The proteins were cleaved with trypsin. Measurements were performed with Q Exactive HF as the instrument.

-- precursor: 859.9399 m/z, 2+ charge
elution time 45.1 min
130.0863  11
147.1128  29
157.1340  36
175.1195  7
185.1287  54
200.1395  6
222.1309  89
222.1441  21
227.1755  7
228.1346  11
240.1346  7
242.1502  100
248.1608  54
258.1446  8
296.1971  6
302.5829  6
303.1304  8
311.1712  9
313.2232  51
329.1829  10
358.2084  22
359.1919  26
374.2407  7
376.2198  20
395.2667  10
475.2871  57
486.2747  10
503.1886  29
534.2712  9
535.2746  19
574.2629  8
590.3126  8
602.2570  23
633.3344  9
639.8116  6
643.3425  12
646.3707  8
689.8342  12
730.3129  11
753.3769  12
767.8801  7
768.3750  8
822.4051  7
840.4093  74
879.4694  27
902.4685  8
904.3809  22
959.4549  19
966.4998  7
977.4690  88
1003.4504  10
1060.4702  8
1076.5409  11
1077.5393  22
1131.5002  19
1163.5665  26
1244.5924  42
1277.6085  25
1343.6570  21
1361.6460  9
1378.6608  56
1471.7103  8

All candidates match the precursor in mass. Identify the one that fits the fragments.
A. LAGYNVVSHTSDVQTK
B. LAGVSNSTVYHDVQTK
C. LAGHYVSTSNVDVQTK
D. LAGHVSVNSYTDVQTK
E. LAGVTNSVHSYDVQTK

(E)

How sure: high
Explained peaks:
ion	m/z
y1	147.1128
y2	248.1608
y3	376.2198
y4	475.2871
y5	590.3126
y6	753.3769
y7	840.4093
y8	977.4690
y9	1076.5409
y10	1163.5665
y11	1277.6085
y12	1378.6608
y12^2	689.8342
y14^2	767.8801
b2	185.1287
b3	242.1502
b7	643.3425
b9	879.4694
b10	966.4998
b12	1244.5924
b13	1343.6570
b14	1471.7103
y1-NH3	130.0863
y3-H2O	358.2084
y3-NH3	359.1919
y7-H2O	822.4051
y8-H2O	959.4549
y12-NH3	1361.6460
a2	157.1340
internal VQ-CO	200.1395
internal VQ	228.1346
internal GVT-H2O	240.1346
internal GVT	258.1446
internal TNS	303.1304
internal VQT-H2O	311.1712
internal VQT	329.1829
internal HSYD	503.1886
y14^2 13C	768.3750